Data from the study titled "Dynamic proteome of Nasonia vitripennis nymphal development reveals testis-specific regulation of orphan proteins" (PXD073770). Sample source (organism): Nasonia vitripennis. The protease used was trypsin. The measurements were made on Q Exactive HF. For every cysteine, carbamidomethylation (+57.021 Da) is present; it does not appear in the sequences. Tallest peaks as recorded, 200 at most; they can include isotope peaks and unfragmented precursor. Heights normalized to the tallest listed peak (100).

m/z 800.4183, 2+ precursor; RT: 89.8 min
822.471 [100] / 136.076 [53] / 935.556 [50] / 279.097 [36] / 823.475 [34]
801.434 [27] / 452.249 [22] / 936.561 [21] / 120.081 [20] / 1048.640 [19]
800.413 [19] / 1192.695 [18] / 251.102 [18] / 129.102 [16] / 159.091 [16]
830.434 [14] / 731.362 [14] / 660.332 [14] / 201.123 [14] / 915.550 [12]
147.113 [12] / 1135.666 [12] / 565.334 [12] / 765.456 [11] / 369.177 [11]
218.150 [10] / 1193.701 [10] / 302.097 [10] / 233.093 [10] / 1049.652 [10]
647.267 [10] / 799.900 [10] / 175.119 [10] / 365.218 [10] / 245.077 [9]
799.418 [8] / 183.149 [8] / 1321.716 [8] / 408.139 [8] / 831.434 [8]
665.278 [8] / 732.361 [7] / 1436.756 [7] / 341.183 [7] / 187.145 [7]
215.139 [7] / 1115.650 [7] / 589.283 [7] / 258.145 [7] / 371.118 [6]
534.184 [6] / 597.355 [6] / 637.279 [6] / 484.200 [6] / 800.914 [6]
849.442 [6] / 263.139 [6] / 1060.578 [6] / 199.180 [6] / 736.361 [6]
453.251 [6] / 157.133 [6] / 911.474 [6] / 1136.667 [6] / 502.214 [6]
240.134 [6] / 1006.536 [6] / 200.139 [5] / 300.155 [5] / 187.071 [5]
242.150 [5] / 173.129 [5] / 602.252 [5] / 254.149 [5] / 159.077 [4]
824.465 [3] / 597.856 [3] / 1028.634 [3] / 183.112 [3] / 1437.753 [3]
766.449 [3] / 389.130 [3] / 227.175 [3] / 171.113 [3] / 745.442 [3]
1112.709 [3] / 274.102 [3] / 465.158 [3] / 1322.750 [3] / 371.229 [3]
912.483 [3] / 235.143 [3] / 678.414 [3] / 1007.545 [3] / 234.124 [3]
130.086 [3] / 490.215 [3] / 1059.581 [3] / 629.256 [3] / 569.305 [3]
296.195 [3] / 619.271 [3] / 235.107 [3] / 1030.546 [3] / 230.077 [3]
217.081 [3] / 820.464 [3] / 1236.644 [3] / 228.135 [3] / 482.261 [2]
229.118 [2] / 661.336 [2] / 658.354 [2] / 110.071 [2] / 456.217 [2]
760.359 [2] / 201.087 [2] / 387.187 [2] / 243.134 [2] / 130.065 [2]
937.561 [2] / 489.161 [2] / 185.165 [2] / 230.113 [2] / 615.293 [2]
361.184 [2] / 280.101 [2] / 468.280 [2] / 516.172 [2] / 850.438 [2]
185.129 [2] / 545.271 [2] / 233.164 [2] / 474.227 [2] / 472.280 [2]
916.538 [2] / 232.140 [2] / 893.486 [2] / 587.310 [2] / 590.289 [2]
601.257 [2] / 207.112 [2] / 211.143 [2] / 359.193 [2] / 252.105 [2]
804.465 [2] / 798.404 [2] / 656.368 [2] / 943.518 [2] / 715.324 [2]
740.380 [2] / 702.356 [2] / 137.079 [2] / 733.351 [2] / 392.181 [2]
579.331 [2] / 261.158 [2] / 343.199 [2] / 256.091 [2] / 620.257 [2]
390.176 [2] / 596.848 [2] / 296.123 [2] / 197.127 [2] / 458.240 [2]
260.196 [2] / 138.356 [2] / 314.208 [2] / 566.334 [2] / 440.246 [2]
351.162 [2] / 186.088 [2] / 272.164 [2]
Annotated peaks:
ion	m/z
y_8	822.47
imm(Y)	136.08
y_9	935.56
b_2	279.10
y_8 13C	823.48
y_4	452.25
y_9 13C	936.56
imm(F)	120.08
y_10	1048.64
parent++	800.41
y_12	1192.70
a_2	251.10
y_1-H2O	129.10
y_2-NH3	201.12
y_1	147.11
y_11	1135.67
y_5	565.33
y_7	765.46
y_2	218.15
y_12 13C	1193.70
internal DEG	302.10
y_10 13C	1049.65
b_6-H2O	647.27
y_3	365.22
internal DE	245.08
b_3	408.14
b_6	665.28
y_14	1436.76
internal GSL	258.15
b_5-H2O	534.18
a_6	637.28
parent++ 13C	800.91
internal LI-CO	199.18
y_4 13C	453.25
y_11 13C	1136.67
internal GSL-H2O	240.13
y_2-H2O	200.14
internal EG	187.07
internal EG-CO	159.08
y_14 13C	1437.75
internal DEGS	389.13
internal LI	227.18
internal IG	171.11
internal EGS	274.10
b_4	465.16
internal GSLI	371.23
y_6	678.41
y_1-NH3	130.09
internal SLI-H2O	296.20
internal SF	235.11
internal DE-CO	217.08
b_7-H2O	760.36
internal EGSL	387.19
y_9 13C2	937.56
b_2 13C	280.10
y_9++	468.28
internal SF-CO	207.11
a_2 13C	252.11
y_8-H2O	804.47
imm(Y) 13C	137.08
internal EGS-H2O	256.09
y_12++	596.85
internal SLI	314.21
y_5 13C	566.33
Match: YDEGSLIGSLLSFAK
Est. probability: 99%
Chemical formula: C73H114N16O24
Matched intensity: 60%